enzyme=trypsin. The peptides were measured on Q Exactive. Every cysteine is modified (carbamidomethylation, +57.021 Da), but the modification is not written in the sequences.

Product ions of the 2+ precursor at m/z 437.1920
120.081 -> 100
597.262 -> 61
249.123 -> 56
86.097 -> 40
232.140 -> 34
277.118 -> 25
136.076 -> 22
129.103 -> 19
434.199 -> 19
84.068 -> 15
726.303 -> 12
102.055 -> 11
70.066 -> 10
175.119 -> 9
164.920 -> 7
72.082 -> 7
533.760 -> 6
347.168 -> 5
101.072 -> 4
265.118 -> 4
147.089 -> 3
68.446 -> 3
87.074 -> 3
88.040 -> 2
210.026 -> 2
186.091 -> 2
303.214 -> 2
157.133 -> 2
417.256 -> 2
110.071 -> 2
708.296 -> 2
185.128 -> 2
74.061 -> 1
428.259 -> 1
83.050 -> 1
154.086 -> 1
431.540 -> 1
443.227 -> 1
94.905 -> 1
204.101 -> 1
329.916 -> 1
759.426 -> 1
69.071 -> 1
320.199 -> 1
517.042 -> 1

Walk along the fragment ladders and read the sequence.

Taking the precursor at m/z 437.1920 with its charge of 2+, we get a neutral mass of 872.369 Da.

The y series is read from the C-terminus and starts from water plus a proton (19.018):
y1 175.119: +156.101 = R
y2 232.140: +57.021 = G
y3 347.168: +115.028 = tentatively D
y4 434.199: +87.031 = S
y5 597.262: +163.063 = Y
y6 726.303: +129.041 = E
From the last y ion to the intact peptide (MH+): 147.07 = F

So far the sequence reads FEYS[115.028]GR, with masses in place of the unread parts.

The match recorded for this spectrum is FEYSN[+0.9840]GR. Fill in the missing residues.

115.028 Da is N[+0.9840], whose residues add up to 115.027.
Total: 872.366 Da calculated, 872.369 Da from the precursor.

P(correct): 99%
Assigned peaks:
m/z 175.119: y1
m/z 232.140: y2
m/z 347.168: y3
m/z 434.199: y4
m/z 597.262: y5
m/z 726.303: y6
m/z 277.118: b2
m/z 708.296: y6-H2O
m/z 249.123: a2
m/z 102.055: imm(E)
m/z 120.081: imm(F)
m/z 136.076: imm(Y)